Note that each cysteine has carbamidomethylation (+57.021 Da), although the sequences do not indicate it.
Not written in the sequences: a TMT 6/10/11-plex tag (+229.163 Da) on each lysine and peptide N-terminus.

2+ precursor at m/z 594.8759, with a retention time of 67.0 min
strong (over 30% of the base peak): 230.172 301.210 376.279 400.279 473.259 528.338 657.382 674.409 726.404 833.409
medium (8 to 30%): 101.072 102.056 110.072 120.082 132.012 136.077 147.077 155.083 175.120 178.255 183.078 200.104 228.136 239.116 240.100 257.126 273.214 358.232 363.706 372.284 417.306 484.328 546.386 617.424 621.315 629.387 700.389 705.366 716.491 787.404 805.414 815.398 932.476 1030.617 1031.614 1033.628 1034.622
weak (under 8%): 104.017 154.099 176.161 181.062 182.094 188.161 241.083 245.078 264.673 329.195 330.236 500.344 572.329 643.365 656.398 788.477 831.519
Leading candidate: QDVAGIK 90%
Mods: only the fixed ones; Calculated monoisotopic mass: 1187.7280 Da; Bonds covered: 6 of 6; Protein match: Uncharacterized protein (Dhaf_1484, B8FP11)
Matched peaks:
y1 +K 376.28
y3 +GI 546.39
y4 +A 617.42
y5 +V 716.49
y6 +D 831.52
b1 +Q 358.23
b2 +D 473.26
b3 +V 572.33
b4 +A 643.37
b5 +G 700.39
a1 330.24
imm(Q) 101.07
tag ion 230.17

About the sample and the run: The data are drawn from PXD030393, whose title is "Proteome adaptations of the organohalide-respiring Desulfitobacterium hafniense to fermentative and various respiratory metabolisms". Material from Desulfitobacterium hafniense DCB-2 was analysed. The sample: strain: DCB-2; material: cells; extract: OFF-Gel peptide fraction; fraction: 02. Digestion protease: trypsin. The instrument in this experiment was Orbitrap Fusion Lumos; ions were fragmented by HCD.